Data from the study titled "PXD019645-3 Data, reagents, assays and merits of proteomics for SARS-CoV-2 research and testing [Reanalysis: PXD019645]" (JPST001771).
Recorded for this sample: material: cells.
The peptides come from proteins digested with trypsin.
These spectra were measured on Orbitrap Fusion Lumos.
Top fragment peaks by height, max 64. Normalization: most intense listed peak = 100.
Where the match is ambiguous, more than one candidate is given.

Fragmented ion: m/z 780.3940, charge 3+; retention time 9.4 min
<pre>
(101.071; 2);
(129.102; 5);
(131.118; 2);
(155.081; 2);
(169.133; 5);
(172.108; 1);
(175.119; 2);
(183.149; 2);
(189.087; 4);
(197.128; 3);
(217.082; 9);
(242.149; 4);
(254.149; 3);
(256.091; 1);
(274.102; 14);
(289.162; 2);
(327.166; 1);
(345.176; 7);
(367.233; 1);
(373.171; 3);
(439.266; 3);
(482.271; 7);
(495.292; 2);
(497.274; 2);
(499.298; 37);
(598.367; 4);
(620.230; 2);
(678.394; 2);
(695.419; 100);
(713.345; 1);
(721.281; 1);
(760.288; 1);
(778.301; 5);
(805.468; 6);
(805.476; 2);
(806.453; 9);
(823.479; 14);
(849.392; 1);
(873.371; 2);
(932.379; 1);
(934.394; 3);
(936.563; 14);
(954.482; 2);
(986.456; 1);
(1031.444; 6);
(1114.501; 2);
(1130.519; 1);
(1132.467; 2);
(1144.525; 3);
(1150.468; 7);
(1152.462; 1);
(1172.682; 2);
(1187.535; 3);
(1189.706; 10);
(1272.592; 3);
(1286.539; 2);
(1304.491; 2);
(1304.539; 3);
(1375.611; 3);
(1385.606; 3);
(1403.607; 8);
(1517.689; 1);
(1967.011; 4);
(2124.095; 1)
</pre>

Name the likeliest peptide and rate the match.
SEGVGTC(+57.02)SEKDPGVLQPVPLGGR (99%)

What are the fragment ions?
175.119	y1
289.162	y3
499.298	y5
598.367	y6
695.419	y7
823.479	y8
936.563	y9
1189.706	y12
1967.011	y19
217.082	b2
274.102	b3
373.171	b4
778.301	b8
1150.468	b11
1304.539	b13
1403.607	b14
482.271	y5-NH3
678.394	y7-NH3
806.453	y8-NH3
1172.682	y12-NH3
256.091	b3-H2O
760.288	b8-H2O
1132.467	b11-H2O
1286.539	b13-H2O
1385.606	b14-H2O
189.087	a2
345.176	a4
1375.611	a14
155.081	internal-PG
169.133	internal-PV-CO
197.128	internal-PV
242.149	internal-LQ
254.149	internal-PGV
367.233	internal-PGVL
495.292	internal-PGVLQ
101.071	Imm-Q

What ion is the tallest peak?
That's y7 at m/z 695.419, in other words the last 7 residues (PVPLGGR), charge 1+.

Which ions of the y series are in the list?
y1, y3, y5, y6, y7, y8, y9, y12 and y19.

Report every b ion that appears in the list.
b2, b3, b4, b8, b11, b13 and b14.